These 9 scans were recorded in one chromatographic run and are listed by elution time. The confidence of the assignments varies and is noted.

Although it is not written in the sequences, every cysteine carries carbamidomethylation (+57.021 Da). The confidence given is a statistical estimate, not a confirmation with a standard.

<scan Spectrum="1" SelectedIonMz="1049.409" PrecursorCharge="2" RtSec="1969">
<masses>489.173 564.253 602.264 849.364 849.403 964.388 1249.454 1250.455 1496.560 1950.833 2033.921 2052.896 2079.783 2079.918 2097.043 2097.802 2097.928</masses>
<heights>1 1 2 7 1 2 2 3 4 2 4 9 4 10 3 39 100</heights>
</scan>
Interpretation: LCNDVDECQDPGMCGTAR
Posterior probability: 0.60
Other candidates: another sequence or form, 0.40
Annotation: 564.253 (y5), 849.364 (y8), 964.388 (y9), 1496.560 (y13), 602.264 (b5), 1249.454 (b10), 2097.802 (precursor), 1250.455 (b10 13C)

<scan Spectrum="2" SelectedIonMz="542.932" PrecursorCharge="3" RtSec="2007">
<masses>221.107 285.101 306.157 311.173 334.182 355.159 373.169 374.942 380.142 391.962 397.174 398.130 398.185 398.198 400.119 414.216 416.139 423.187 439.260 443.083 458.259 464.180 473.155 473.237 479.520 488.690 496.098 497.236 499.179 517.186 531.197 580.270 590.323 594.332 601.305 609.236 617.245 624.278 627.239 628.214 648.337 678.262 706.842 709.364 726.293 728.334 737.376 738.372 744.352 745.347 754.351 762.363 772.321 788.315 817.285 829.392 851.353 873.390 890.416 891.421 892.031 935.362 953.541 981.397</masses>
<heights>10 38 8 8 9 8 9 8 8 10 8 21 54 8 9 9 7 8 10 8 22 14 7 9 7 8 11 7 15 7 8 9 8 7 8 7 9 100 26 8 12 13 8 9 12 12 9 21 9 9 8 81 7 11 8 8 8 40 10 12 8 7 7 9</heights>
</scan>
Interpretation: M(+15.99)HLPELQDGDQTVK
Posterior probability: 0.90
Other candidates: none close
Annotation: 590.323 (y5), 762.363 (y7), 890.416 (y8), 285.101 (b2), 398.185 (b3), 624.278 (b5), 737.376 (b6), 458.259 (y4-NH3), 744.352 (y7-H2O), 745.347 (y7-NH3), 373.169 (y7-NH3²⁺), 873.390 (y8-NH3), 416.139 (internal QDGD)

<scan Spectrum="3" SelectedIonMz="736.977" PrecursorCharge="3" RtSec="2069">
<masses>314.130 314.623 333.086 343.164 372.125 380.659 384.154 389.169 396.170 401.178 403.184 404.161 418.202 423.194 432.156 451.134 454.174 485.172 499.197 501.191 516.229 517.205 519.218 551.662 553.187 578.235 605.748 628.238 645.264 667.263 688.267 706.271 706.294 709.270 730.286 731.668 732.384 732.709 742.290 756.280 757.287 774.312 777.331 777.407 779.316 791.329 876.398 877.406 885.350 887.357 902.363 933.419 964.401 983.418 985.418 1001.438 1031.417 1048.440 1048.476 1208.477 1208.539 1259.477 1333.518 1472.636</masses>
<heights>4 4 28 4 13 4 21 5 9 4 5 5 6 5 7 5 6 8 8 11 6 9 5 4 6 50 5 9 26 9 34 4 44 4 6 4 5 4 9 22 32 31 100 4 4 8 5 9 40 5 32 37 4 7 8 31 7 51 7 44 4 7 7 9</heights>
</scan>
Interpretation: QCIDQEQVCDGVAQCQDR
Posterior probability: 0.99
Other candidates: none close
Annotation: 418.202 (y3), 578.235 (y4), 706.294 (y5), 777.331 (y6), 389.169 (y6²⁺), 876.398 (y7), 933.419 (y8), 1048.440 (y9), 1208.477 (y10), 517.205 (b4), 645.264 (b5), 774.312 (b6), 902.363 (b7), 1001.438 (b8), 1333.518 (b11), 401.178 (y3-NH3), 380.659 (y6-NH3²⁺), 1031.417 (y9-NH3), 499.197 (b4-H2O), 628.238 (b5-NH3), 757.287 (b6-NH3), 885.350 (b7-NH3), 983.418 (b8-H2O), 1259.477 (b10-NH3), 333.086 (internal CDG), 432.156 (internal VCDG), 501.191 (internal DQEQ)

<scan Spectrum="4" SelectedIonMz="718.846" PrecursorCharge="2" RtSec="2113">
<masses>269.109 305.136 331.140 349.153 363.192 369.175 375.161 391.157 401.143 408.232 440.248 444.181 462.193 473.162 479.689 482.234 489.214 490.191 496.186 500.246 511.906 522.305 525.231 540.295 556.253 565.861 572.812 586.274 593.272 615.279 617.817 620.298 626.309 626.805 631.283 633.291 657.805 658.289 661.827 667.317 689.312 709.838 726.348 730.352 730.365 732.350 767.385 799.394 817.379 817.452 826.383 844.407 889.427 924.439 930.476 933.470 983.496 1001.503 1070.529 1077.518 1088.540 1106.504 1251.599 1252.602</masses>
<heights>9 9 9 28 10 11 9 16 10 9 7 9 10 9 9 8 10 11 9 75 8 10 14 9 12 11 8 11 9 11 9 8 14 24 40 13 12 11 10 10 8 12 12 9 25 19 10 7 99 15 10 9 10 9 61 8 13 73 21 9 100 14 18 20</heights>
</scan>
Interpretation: NAYSALSVMHSEK
Posterior probability: 0.99
Other candidates: none close
Annotation: 363.192 (y3), 500.246 (y4), 631.283 (y5), 730.352 (y6), 817.379 (y7), 930.476 (y8), 1001.503 (y9), 1088.540 (y10), 1251.599 (y11), 626.309 (y11²⁺), 661.827 (y12²⁺), 349.153 (b3), 620.298 (b6), 482.234 (y4-H2O), 983.496 (y9-H2O), 1070.529 (y10-H2O), 331.140 (b3-H2O), 489.214 (b5-H2O), 490.191 (b5-NH3), 689.312 (b7-H2O), 709.838 (precursor-H2O²⁺), 269.109 (internal MH), 1252.602 (y11 13C)

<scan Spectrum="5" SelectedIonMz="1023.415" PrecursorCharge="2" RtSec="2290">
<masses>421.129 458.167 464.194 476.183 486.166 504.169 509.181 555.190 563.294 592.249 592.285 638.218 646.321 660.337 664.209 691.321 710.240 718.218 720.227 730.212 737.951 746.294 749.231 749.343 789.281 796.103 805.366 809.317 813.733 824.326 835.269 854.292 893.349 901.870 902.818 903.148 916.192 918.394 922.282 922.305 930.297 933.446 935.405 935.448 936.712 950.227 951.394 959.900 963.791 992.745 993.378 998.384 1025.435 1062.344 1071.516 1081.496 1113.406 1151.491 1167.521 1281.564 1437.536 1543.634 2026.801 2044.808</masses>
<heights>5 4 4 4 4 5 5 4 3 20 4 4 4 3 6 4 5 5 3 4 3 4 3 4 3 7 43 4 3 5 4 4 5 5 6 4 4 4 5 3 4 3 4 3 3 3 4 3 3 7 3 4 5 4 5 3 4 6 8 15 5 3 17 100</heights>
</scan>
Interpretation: ENEMCTNSFQGGVGACER
Posterior probability: 0.99
Other candidates: none close
Annotation: 464.194 (y3), 592.249 (y5), 691.321 (y6), 805.366 (y8), 1167.521 (y11), 1281.564 (y12), 901.870 (y16²⁺), 504.169 (b4), 664.209 (b5), 1113.406 (b9), 893.349 (y16-NH3²⁺), 486.166 (b4-H2O), 1437.536 (b13-NH3), 476.183 (a4)

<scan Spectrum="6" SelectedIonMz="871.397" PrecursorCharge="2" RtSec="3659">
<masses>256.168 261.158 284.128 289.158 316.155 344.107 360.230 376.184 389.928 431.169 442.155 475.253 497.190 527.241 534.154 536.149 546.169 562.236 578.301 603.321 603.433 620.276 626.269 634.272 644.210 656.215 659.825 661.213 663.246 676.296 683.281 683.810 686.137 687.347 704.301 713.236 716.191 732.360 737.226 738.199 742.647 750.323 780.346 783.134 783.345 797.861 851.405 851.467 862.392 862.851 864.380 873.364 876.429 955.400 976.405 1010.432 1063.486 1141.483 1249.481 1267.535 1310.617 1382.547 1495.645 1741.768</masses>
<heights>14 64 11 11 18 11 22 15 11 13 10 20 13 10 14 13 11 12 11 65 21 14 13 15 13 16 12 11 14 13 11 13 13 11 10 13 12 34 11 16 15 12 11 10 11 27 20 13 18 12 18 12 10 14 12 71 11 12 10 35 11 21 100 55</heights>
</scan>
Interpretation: FVIDQECDMETIGGK
Posterior probability: 0.99
Other candidates: none close
Annotation: 261.158 (y3), 1010.432 (y9), 1267.535 (y11), 634.272 (y11²⁺), 1495.645 (y13), 797.861 (y14²⁺), 360.230 (b3), 475.253 (b4), 603.321 (b5), 732.360 (b6), 1249.481 (b10-H2O), 862.392 (precursor-H2O²⁺), 536.149 (internal ECDM)

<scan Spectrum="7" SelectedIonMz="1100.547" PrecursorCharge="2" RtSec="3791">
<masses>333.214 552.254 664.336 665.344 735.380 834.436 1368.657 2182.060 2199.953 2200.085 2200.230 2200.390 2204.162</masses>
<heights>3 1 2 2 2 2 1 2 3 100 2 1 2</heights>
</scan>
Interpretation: LGEHNIAVNEGTEQFIDSVK
Posterior probability: 0.60
Other candidates: another sequence or form, 0.40
Annotation: 333.214 (y3), 664.336 (b6), 735.380 (b7), 834.436 (b8), 2200.085 (precursor)

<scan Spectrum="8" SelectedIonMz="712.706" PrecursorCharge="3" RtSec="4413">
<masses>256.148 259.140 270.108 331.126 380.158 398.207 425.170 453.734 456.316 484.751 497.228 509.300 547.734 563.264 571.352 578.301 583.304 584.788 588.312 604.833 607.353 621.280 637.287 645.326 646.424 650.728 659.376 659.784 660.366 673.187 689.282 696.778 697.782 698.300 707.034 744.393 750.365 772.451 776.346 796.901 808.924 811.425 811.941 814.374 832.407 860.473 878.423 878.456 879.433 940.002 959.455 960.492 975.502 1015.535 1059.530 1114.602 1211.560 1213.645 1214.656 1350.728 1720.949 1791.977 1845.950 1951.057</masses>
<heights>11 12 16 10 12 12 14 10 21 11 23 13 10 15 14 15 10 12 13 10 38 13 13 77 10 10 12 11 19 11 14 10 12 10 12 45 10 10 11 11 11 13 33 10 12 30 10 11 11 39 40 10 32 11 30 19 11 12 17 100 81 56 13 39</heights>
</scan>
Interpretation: GEASAVGTIHVVESIDDIPVK
Posterior probability: 0.90
Other candidates: none close
Annotation: 456.316 (y4), 571.352 (y5), 1015.535 (y9), 1114.602 (y10), 1213.645 (y11), 1350.728 (y12), 1720.949 (y16), 1791.977 (y17), 940.002 (y18²⁺), 497.228 (b6-H2O), 707.034 (precursor-NH3³⁺), 1214.656 (y11 13C)

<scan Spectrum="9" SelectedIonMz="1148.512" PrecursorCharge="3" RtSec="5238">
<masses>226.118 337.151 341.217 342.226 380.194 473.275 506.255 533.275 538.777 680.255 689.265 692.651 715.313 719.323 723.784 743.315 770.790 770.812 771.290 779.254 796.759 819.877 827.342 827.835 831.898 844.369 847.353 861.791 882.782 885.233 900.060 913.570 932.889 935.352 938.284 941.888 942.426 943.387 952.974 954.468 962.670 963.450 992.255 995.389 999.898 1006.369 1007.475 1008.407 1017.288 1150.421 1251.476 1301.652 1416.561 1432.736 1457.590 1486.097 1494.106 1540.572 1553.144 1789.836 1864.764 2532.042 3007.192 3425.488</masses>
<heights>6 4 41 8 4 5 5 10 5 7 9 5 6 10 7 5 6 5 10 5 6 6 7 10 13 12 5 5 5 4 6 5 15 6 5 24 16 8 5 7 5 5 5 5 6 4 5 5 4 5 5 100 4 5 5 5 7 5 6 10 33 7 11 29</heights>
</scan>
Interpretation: ETTGCNDDQDLQYLQTMEPQCFDLTVPPK
Posterior probability: 0.60
Other candidates: another sequence or form, 0.40
Annotation: 341.217 (y3), 538.777 (y9²⁺), 1301.652 (y11), 831.898 (y14²⁺), 1540.572 (b13), 1864.764 (b16-H2O)

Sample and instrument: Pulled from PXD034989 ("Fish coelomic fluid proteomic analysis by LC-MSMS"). The peptides come from proteins digested with trypsin. MS/MS acquired on timsTOF Pro.